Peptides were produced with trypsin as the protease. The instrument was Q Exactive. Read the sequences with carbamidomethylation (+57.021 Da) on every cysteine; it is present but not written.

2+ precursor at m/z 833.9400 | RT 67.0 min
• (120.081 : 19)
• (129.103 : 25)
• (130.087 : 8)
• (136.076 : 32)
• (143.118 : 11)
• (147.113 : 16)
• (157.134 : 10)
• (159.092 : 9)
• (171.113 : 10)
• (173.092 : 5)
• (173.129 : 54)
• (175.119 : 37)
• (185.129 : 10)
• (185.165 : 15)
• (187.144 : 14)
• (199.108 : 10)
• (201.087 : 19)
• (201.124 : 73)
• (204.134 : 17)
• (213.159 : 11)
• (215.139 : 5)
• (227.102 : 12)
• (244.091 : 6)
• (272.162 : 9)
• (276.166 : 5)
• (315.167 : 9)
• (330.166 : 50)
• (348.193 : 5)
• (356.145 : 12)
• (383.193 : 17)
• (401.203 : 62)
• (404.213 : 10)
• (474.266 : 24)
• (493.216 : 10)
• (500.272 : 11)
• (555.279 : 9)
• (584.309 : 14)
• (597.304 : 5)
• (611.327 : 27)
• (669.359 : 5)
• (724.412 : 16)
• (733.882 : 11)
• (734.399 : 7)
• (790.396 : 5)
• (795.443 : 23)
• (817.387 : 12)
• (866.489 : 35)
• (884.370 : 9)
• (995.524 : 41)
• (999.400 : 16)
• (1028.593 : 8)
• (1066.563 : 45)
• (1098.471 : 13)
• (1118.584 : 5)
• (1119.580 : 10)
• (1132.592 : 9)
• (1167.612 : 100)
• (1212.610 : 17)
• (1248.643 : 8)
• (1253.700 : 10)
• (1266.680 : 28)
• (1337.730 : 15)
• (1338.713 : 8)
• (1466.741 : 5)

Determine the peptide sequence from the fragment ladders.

Neutral mass 1665.865 Da (precursor m/z 833.9400, 2+).

y ladder (C-terminus first), start = water + proton (19.018):
y1 175.119: +156.101 = R
y? 474.266: +299.147 = possibly L/I + W (order not shown)
y? 611.327: +137.061 = H
y? 724.412: +113.085 = L/I
y? 795.443: +71.031 = A
y? 866.489: +71.046 = A
y? 995.524: +129.035 = E
y? 1066.563: +71.039 = A
y? 1167.612: +101.049 = T
y? 1266.680: +99.068 = V
y? 1337.730: +71.050 = A
Step from the last y ion to MH+: 329.14 = an unassigned stretch

Reading from the N-terminal end, the b series starts at a proton (1.007):
b2 201.124: +200.117 = possibly L/I + S, or T + V (order not shown)
b3 330.166: +129.042 = E
b4 401.203: +71.037 = A
b5 500.272: +99.069 = V

From these steps alone: [200.117 Da]EAVTAEAALH[299.147 Da]R. Mass does not tell L from I, so L stands for either.

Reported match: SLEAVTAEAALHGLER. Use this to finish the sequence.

200.117: SL, 200.116 by calculation
299.147: GLE, 299.148 by calculation
Peptide mass: 1665.869 Da (calculated).

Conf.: very high, 99%
Annotated peaks: 143.118 [internal AV-CO] | 157.134 [internal AL-CO] | 171.113 [internal AV] | 173.092 [internal TA] | 173.129 [a2] | 175.119 [y1] | 185.129 [internal AL] | 201.087 [internal EA] | 201.124 [b2] | 272.162 [internal AVT] | 330.166 [b3] | 383.193 [b4-H2O] | 401.203 [b4] | 474.266 [y4] | 500.272 [b5] | 584.309 [y11^2] | 597.304 [b12^2] | 611.327 [y5] | 669.359 [y13^2] | 724.412 [y6] | 733.882 [y14^2] | 795.443 [y7] | 866.489 [y8] | 995.524 [y9] | 1066.563 [y10] | 1167.612 [y11] | 1266.680 [y12] | 1337.730 [y13]